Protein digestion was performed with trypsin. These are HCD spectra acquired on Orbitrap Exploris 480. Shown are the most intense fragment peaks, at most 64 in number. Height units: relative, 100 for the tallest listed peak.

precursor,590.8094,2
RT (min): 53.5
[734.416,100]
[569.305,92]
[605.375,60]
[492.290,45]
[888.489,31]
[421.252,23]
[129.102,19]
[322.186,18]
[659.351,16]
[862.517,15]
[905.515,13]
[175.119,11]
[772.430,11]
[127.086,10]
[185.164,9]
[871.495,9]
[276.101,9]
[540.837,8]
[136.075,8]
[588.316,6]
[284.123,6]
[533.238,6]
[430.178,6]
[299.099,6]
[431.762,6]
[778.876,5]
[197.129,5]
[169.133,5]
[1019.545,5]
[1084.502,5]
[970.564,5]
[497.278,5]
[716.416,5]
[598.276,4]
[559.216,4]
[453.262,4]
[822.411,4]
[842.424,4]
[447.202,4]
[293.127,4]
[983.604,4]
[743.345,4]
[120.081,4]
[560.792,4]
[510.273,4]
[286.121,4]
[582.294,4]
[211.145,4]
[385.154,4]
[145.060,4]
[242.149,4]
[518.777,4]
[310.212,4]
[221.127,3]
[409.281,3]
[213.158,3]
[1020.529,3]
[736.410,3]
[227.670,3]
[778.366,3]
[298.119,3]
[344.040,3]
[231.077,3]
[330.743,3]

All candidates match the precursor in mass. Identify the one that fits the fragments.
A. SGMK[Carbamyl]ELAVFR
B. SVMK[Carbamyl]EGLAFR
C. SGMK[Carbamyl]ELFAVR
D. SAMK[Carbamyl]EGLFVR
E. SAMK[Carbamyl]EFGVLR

SGMK[Carbamyl]ELAVFR, option A. The counts of b and y ions that match are 12 for A, 2 for B, 10 for C, 2 for D and 1 for E.

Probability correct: 0.90
What each peak is: imm. F = 120.081; b(2) = 145.060; y(1) = 175.119; b(3) = 276.101; y(2) = 322.186; y(3) = 421.252; b(4)-17 = 430.178; b(4) = 447.202; y(7)^2 = 453.262; y(4) = 492.290; y(8)-17^2 = 510.273; y(8)^2 = 518.777; b(5)-17 = 559.216; prec-17^2 = 582.294; y(5) = 605.375; y(6) = 734.416; b(7)-17 = 743.345; y(7)-17 = 888.489; y(7) = 905.515